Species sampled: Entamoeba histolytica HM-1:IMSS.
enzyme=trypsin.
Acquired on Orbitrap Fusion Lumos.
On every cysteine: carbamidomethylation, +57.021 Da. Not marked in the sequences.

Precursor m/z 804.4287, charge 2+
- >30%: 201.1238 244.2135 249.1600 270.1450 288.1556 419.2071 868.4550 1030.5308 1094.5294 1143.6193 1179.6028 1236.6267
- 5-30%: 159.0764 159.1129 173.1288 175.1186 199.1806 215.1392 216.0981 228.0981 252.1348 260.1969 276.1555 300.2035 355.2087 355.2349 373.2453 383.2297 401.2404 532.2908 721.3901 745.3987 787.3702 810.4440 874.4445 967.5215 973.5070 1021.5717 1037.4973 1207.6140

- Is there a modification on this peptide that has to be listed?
  Yes, the peptide carries oxidation on M13.

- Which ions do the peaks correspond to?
  1030.5308 y_9-CH4SO
1094.5294 y_9
270.1450 b_3-H2O
419.2071 y_3
201.1238 b_2
288.1556 b_3
1143.6193 y_10-CH4SO
383.2297 b_4-H2O
401.2404 b_4
173.1288 a_2
355.2087 y_3-CH4SO
1207.6140 y_10
373.2453 a_4
874.4445 y_7
175.1186 y_1
532.2908 y_4
745.3987 y_6
810.4440 y_7-CH4SO
973.5070 y_8-CH4SO

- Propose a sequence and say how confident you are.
  ISSLIGYENVLPM[Oxidation]R [0.99]
Apparently also in the isolation window: GTSQGPDVFFQAVEK, 2+, precursor 805.40. Ions: b_2 159.0764, y_2 276.1555, y_6 721.3901, y_7 868.4550, y_8 967.5215, y_10 1179.6028, y_11 1236.6267